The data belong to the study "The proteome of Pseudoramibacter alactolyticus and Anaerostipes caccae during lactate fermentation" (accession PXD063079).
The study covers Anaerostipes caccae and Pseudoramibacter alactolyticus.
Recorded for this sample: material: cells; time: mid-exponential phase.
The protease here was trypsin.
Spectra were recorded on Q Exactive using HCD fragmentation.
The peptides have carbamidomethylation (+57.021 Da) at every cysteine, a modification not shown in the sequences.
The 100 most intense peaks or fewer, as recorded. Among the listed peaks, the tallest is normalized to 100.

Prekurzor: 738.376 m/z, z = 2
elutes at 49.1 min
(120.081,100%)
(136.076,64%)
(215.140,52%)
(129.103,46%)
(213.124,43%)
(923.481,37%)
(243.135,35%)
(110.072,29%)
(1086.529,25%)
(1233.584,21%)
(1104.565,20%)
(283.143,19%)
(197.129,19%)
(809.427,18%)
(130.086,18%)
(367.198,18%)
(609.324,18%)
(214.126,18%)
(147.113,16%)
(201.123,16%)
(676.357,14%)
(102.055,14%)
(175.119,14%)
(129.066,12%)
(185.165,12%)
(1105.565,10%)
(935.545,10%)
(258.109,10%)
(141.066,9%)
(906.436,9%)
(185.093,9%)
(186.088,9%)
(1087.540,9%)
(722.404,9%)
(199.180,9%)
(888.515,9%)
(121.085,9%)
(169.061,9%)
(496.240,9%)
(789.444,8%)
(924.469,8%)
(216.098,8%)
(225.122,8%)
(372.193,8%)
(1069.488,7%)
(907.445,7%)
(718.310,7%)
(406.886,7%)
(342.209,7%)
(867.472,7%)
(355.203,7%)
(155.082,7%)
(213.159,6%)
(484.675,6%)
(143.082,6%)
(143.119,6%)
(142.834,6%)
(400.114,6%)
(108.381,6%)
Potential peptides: {"ELFYNSILEGYK": 0.99}
Elemental formula: C70H102N14O21 | Calculated monoisotopic mass: 1474.7344 Da | Explained intensity: 49% | Bonds covered: 7 of 11 | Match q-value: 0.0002 | Source protein: 3-dehydroquinate synthase (ANACAC_02588, B0MG78) | Location: 351-362 | Neutral mass: 1474.737 Da
Peaks accounted for: 102.055 -> a1, 120.081 -> immonium F, 121.085 -> immonium F iso1, 129.103 -> y1-H2O, 130.086 -> y1-NH3, 136.076 -> immonium Y, 147.113 -> y1, 201.123 -> int. SI, 215.140 -> a2, 225.122 -> b2-H2O, 243.135 -> b2, 367.198 -> y3, 372.193 -> b3-H2O, 496.240 -> y4, 609.324 -> y5, 722.404 -> y6, 923.481 -> y8